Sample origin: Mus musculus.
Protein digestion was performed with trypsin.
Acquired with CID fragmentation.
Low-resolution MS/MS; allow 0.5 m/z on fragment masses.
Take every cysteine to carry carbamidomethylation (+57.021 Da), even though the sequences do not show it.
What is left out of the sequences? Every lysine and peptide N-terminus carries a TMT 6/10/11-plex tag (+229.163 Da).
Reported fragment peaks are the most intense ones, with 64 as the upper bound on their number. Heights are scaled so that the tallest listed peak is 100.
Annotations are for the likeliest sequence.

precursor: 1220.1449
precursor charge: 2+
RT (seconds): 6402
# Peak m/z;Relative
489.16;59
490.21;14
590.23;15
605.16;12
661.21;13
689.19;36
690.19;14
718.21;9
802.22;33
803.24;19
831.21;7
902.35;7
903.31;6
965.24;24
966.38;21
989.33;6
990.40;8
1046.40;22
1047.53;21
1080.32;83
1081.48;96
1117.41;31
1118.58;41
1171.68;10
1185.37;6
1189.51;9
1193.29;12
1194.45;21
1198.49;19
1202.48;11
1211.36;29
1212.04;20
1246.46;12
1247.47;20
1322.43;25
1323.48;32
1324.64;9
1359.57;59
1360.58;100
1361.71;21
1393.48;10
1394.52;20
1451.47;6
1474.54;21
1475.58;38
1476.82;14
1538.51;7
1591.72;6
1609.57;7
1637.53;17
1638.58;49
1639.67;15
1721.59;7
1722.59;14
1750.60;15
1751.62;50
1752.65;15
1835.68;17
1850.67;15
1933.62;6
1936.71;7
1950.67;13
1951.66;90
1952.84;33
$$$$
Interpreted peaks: 1080.32 [b8] | 489.16 [b3] | 1359.57 [y13] | 689.19 [b5] | 802.22 [b6] | 1117.41 [y11] | 1322.43 [b10] | 965.24 [b7] | 1046.40 [y10] | 1474.54 [y14] | 803.24 [b6 M+1] | 1637.53 [y15] | 590.23 [b4] | 1750.60 [y16] | 690.19 [b5 M+1] | 490.21 [b3 M+1] | 661.21 [a5] | 1246.46 [y12] | 1193.29 [b9] | 605.16 [y5] | 1393.48 [b11] | 718.21 [y6] | 831.21 [y7] | 902.35 [y8] | 1721.59 [b15] | 989.33 [y9]
Best match: SGDTVLYDLEAGSALLTLESR
Chance of being right: 99%
Chemical formula: C103[13C]4H176N25[15N]O38
Explained intensity: 39%
Bond coverage: 14 of 20
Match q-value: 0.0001
Organism: Mus musculus